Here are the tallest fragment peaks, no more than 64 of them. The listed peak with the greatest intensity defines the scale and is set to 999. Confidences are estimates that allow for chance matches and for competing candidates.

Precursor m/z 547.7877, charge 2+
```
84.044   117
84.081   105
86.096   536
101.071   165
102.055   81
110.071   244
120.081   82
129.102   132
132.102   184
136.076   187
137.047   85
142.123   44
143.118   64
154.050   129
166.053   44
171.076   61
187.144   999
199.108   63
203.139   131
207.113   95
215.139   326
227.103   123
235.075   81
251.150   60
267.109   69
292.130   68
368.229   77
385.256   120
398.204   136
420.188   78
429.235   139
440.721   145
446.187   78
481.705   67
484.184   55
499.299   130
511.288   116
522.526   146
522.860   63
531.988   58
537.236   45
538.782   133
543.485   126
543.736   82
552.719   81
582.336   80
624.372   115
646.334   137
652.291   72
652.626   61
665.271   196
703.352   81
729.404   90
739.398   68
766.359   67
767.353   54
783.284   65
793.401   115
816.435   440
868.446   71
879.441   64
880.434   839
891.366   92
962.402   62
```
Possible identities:
  TLSFM[Oxidation]NPRL [high, 99%]
Mods: oxidation on M5 | Elemental formula: C48H79N13O14S | Calculated mass: 1093.5590 Da | Error: +1.7 ppm | Matched intensity: 50% | Cleavages seen: 6 of 8 | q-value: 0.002 | Species: Homo sapiens | Precursor neutral mass: 1093.561 Da
Interpreted peaks:
y1	132.102
y3	385.256
y4	499.299
y5	646.334
y6	793.401
y7	880.434
y7++	440.721
b2	215.139
y3-NH3	368.229
y5-CH4SO	582.336
y6-CH4SO	729.404
y7-CH4SO	816.435
a2	187.144
precursor-H2O++	538.782
L/I immonium	86.096
F immonium	120.081
Likely interfering peptide: YQQMNPEAL/2 at m/z 547.25, with y2 203.139, b2 292.130, b3 420.188, y4 429.235, b5 665.271, b7 891.366, b8 962.402

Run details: Sample species: Homo sapiens. The peptides were measured without protease digestion. The instrument was Orbitrap Fusion, and the fragmentation method was HCD.